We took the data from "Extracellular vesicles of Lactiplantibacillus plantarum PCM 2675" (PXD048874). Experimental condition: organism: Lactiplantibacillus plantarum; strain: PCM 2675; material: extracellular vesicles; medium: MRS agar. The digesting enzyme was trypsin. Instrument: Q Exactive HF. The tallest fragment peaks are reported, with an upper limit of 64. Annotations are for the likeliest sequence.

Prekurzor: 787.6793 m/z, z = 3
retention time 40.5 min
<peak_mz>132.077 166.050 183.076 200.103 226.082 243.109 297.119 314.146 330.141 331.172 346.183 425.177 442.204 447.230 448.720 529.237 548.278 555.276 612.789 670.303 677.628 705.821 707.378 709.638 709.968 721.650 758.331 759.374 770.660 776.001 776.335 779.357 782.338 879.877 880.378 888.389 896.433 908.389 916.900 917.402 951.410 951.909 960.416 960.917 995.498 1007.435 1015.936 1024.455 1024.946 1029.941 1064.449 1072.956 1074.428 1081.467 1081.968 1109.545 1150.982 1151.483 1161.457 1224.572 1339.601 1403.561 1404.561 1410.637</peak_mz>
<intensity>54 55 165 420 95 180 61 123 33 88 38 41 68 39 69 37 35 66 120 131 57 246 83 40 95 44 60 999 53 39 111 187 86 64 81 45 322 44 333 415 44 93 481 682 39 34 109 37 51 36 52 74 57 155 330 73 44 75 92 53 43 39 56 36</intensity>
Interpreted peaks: y3+ = 346.183, y4+ = 447.230, y5+ = 548.278, y7+ = 759.374, y8+ = 896.433, y8++ = 448.720, y9+ = 995.498, y10+ = 1109.545, y10++ = 555.276, y11+ = 1224.572, y11++ = 612.789, y12+ = 1339.601, y12++ = 670.303, y13+ = 1410.637, y13++ = 705.821, y14++ = 779.357, y15++ = 888.389, y16++ = 916.900, y17++ = 960.416, y18++ = 1024.455, y19++ = 1081.467, b2+ = 200.103, b3+ = 314.146, b4+ = 442.204, b5+ = 529.237, y15-NH3++ = 879.877, y16-NH3++ = 908.389, y17-NH3++ = 951.909, y18-NH3++ = 1015.936, y19-NH3++ = 1072.956, b2-NH3+ = 183.076, b3-NH3+ = 297.119, b4-NH3+ = 425.177, int QN = 243.109, int NQS = 330.141, y15-NH3++ 13C = 880.378, y16++ 13C = 917.402, y17++ 13C = 960.917, y19++ 13C = 1081.968
Top hit: AQNQSGW[Dioxidation]FADDNVHPNTTGNR (90%)
Mods: dioxidation on W7; Elemental formula: C97H141N33O37; Matched intensity: 81%; Bonds covered: 16 of 20; Precursor neutral mass: 2360.016 Da